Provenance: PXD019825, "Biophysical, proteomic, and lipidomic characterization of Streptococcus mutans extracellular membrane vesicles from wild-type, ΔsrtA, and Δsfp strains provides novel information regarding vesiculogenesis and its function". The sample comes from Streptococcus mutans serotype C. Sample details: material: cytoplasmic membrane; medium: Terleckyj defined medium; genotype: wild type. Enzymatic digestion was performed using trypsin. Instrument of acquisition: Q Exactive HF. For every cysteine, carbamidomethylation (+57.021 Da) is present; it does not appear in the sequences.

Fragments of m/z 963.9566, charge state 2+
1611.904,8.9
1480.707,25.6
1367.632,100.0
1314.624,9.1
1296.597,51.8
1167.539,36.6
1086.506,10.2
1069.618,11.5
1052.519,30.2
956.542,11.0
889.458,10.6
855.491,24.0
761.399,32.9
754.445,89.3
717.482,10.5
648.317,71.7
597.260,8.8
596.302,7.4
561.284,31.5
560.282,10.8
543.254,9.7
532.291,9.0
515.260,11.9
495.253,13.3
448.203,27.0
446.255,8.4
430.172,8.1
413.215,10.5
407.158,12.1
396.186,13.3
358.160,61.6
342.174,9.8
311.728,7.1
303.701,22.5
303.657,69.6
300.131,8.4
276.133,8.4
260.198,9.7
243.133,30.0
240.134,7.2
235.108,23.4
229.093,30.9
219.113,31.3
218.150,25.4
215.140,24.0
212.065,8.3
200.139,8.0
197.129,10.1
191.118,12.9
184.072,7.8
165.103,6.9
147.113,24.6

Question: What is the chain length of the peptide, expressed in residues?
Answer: Length: 17 residues.

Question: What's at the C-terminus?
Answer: K (lysine).

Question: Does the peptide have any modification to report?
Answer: Negative.

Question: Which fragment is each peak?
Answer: 147.11 -> y(1) | 191.12 -> a(2) | 200.14 -> y(2)-H2O | 218.15 -> y(2) | 219.11 -> b(2) | 229.09 -> int. NN | 300.13 -> int. ANN | 342.17 -> int. NNL | 407.16 -> int. DYQ | 413.22 -> int. ANNL | 430.17 -> b(4)-NH3 | 448.20 -> y(4) | 543.25 -> b(5)-NH3 | 560.28 -> b(5) | 561.28 -> y(5) | 648.32 -> y(6) | 761.40 -> y(7) | 889.46 -> y(8) | 1052.52 -> y(9) | 1167.54 -> y(10) | 1296.60 -> y(11) | 1367.63 -> y(12) | 1480.71 -> y(13)

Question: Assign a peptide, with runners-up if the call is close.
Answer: FANNLAEDYQLSLDDAK
Confidence in the match: 0.99

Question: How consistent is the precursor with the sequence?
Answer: Theoretical m/z 963.9576; mass error -1.1 ppm.

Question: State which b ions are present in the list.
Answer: b2 and b5.

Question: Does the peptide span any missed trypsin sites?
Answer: Count: 0.

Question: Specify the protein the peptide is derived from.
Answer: Chromosome partition protein Smc (smc, A0AAX1K2Y6), residues 935 to 951.